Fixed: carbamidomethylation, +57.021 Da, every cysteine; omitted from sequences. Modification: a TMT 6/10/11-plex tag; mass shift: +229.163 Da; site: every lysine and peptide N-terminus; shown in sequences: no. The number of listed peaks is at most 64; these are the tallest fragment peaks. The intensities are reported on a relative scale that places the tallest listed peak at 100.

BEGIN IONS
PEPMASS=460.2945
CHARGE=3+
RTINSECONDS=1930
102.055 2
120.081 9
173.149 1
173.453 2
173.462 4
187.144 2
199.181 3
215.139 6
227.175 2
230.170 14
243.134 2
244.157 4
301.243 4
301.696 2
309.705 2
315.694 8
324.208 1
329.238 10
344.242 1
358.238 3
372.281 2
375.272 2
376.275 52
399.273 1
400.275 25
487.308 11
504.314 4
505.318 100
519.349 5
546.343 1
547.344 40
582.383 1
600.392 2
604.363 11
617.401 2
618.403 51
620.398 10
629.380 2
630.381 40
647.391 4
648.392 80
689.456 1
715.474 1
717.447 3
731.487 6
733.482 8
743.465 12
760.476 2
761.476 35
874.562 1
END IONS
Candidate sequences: {"VAFTLLEK": "99%"}
Mods: only the fixed ones
Chemical formula: C60[13C]8H113N11[15N]2O16
Monoisotopic mass: 1377.8637 Da
Mass error: -1.5 ppm
Cleavages seen: 7 of 7
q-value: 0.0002
Source protein: Synaptobrevin homolog YKT6 (YKT6, O15498)
Measured neutral mass: 1377.862 Da
Labelled peaks: immonium E 102.055; immonium F 120.081; internal TL-CO 187.144; internal LL-CO 199.181; internal TL 215.139; internal LL 227.175; tag ion 230.170; internal LE 243.134; y2-H2O^2+ 244.157; a1 301.243; y3^2+ 309.705; b1 329.238; a2 372.281; y1 376.275; b2 400.275; y2-H2O 487.308; y2 505.318; a3 519.349; b3 547.344; y3-H2O 600.392; y3 618.403; a4 620.398; b4-H2O 630.381; b4 648.392; y4 731.487; a5 733.482; b5-H2O 743.465; b5 761.476; b6 874.562

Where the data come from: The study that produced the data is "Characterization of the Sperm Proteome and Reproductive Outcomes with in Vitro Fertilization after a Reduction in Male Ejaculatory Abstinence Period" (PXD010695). The origin of the sample is Homo sapiens. Conditions of this sample: material: sperm from semen; clinical group: normal. Protein cleavage by trypsin. The fragmentation method was HCD, and the measurements were made on Orbitrap Fusion.